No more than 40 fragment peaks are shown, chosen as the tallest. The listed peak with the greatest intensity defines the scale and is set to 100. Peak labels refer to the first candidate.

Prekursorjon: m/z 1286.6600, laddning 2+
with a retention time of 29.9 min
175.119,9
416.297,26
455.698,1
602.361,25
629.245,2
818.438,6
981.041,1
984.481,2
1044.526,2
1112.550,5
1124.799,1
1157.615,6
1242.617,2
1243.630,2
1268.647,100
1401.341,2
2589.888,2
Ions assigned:
175.119,y1 +R
416.297,y3 +LK
602.361,y5 +AD
818.438,y7 +TD
1044.526,y9 +PE
1157.615,y10 +L
1268.647,b11-H2O
Best match: [+43.0058]-VPVDKNDVGYRELPETDADLKR (90%)
PTMs: carbamylation on the N-terminus; Calculated mass: 2571.2929 Da; Error: +4.9 ppm; Cleavages seen: 6 of 21; Protein's organism: Homo sapiens; Stretches of unproven order: V1-E12, P14-E15, T16-D17, A18-D19, L20-K21

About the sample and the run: organism=Homo sapiens. Frag. method: HCD.